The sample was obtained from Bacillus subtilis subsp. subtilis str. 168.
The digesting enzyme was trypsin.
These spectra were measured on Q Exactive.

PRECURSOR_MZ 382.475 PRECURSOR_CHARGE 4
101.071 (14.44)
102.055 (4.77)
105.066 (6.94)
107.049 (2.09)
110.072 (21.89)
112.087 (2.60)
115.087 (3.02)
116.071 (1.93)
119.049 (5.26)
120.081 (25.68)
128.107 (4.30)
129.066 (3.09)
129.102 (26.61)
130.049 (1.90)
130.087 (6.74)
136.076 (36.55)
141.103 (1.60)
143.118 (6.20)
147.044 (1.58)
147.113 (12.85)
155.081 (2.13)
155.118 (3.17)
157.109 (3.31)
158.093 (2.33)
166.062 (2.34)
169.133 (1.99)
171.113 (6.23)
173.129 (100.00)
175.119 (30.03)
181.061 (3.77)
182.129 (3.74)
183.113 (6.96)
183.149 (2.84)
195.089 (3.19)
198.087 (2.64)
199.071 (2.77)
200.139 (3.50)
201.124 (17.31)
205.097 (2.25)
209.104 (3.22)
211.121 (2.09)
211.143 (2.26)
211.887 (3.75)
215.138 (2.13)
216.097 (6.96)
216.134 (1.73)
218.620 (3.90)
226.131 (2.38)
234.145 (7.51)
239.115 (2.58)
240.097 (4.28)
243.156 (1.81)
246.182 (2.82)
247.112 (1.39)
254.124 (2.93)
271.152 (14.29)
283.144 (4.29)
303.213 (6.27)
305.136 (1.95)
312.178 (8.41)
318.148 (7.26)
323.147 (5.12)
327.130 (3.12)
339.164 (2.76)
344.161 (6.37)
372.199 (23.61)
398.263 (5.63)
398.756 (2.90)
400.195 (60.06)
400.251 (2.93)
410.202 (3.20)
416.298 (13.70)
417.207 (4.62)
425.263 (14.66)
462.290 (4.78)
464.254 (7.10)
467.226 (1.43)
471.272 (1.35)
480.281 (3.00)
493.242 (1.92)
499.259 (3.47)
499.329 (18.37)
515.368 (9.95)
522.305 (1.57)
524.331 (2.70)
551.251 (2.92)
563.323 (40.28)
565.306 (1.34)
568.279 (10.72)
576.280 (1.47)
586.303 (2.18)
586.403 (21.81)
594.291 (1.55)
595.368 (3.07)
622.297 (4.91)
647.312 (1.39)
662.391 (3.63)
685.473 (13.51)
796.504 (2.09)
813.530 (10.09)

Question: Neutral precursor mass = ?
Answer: The m/z less the proton mass (1.00728), all multiplied by 4, is 1525.871 Da.

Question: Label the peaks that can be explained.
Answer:
- 175.119: y1
- 303.213: y2
- 416.298: y3
- 515.368: y4
- 586.403: y5
- 685.473: y6
- 813.530: y7
- 271.152: b2
- 400.195: b3
- 499.259: b4
- 157.109: y1-18
- 158.093: y1-17
- 200.139: y3-17^2
- 796.504: y7-17
- 398.756: y7-17^2
- 254.124: b2-17
- 568.279: b5-18
- 243.156: a2
- 372.199: a3
- 101.071: imm(Q)
- 102.055: imm(E)
- 112.087: imm(R-17)

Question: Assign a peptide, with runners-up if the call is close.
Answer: RNEVSQQVAVLKR (99%)